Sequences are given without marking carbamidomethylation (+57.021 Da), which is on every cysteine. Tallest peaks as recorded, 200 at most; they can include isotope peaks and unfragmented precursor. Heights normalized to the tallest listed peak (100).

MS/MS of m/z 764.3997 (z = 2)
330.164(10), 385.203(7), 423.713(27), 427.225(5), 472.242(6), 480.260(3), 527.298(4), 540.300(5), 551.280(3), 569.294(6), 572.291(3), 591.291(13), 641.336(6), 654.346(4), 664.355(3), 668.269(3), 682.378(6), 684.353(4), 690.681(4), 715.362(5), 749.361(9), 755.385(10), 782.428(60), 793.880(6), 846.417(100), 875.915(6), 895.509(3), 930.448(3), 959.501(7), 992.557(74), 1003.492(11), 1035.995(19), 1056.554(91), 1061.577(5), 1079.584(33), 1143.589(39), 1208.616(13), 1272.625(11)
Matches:
* AALESPLPGTPTAM[Oxidation]R - 0.99
Formula: C65H110N18O22S
Explained intensity: 75%
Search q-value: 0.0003
Ion assignments:
- 591.291: y5
- 749.361: y7
- 846.417: y8
- 423.713: y8^2
- 959.501: y9
- 480.260: y9^2
- 1056.554: y10
- 1143.589: y11
- 572.291: y11^2
- 1272.625: y12
- 385.203: b4
- 472.242: b5
- 569.294: b6
- 682.378: b7
- 527.298: y5-CH4SO
- 992.557: y10-CH4SO
- 1079.584: y11-CH4SO
- 540.300: y11-CH4SO^2
- 684.353: y13-H2O^2
- 551.280: b6-H2O
- 755.385: precursor-H2O^2
- 330.164: int LES

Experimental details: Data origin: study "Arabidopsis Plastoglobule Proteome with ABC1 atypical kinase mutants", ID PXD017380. The origin of the sample is Arabidopsis thaliana. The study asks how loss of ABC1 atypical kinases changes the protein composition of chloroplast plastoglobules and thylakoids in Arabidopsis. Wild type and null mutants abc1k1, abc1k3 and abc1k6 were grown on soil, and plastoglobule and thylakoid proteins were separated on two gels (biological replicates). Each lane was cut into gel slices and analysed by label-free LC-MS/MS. The sample: strain: Col-0; time: 2.5 weeks growth; medium: soil, 16 hour photoperiod. Proteins were subjected to digestion with trypsin. Run on Q Exactive.